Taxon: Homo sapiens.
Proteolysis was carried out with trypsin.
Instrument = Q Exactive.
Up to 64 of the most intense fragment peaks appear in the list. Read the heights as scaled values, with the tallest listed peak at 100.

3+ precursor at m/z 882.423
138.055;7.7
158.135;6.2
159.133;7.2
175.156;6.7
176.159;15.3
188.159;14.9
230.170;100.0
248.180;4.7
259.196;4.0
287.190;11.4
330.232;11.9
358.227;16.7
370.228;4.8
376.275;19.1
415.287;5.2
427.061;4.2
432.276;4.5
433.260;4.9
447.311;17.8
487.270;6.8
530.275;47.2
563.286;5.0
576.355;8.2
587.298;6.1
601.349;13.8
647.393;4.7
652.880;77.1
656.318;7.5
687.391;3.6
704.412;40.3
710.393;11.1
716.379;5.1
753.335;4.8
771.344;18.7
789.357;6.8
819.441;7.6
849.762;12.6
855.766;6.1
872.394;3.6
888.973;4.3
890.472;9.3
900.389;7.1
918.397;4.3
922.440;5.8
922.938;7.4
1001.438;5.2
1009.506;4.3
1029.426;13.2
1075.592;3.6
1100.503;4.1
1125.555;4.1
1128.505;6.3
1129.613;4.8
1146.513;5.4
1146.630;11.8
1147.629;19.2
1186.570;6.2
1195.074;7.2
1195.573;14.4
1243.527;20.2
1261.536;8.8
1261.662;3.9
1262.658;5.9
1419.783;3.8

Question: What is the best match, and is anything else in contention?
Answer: [TMT6plex]-GAGDGS[Phospho]DEEVDGK[TMT6plex]ADGAEAK[TMT6plex], high, 99%

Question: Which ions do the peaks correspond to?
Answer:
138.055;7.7 ?
158.135;6.2 ?
159.133;7.2 ?
175.156;6.7 ?
176.159;15.3 ?
188.159;14.9 ?
230.170;100.0 intact tag
248.180;4.7 ?
259.196;4.0 a1
287.190;11.4 b1
330.232;11.9 a2
358.227;16.7 b2
370.228;4.8 ?
376.275;19.1 y1
415.287;5.2 internal GK[TMT6plex]
427.061;4.2 ?
432.276;4.5 ?
433.260;4.9 ?
447.311;17.8 y2
487.270;6.8 ?
530.275;47.2 b4
563.286;5.0 ?
576.355;8.2 y3
587.298;6.1 b5
601.349;13.8 internal DGK[TMT6plex]A
647.393;4.7 y4
652.880;77.1 y9²⁺
656.318;7.5 b6-H3PO4
687.391;3.6 y5-NH3
704.412;40.3 y5
710.393;11.1 y10²⁺
716.379;5.1 ?
753.335;4.8 ?
771.344;18.7 b7-H3PO4
789.357;6.8 ?
819.441;7.6 y6
849.762;12.6 precursor-H3PO4³⁺
855.766;6.1 ?
872.394;3.6 ?
888.973;4.3 y13²⁺
890.472;9.3 y7
900.389;7.1 b8-H3PO4
918.397;4.3 ?
922.440;5.8 b15-H3PO4²⁺
922.938;7.4 b15-H3PO4²⁺ 13C
1001.438;5.2 ?
1009.506;4.3 y16-H3PO4²⁺
1029.426;13.2 b9-H3PO4
1075.592;3.6 ?
1100.503;4.1 ?
1125.555;4.1 ?
1128.505;6.3 b10-H3PO4
1129.613;4.8 ?
1146.513;5.4 ?
1146.630;11.8 ?
1147.629;19.2 ?
1186.570;6.2 ?
1195.074;7.2 ?
1195.573;14.4 ?
1243.527;20.2 b11-H3PO4
1261.536;8.8 ?
1261.662;3.9 ?
1262.658;5.9 ?
1419.783;3.8 y10

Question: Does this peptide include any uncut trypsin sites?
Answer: Number missed: 1, directly after K13.

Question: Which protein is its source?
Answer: Myosin-9 (MYH9, P35579), residues 1938 to 1957.

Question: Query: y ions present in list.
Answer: y1, y2, y3, y4, y5, y6, y7, y9, y10 and y13.

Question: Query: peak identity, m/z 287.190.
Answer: At m/z 287.190: b1, corresponding to the first residue (G), charge 1+.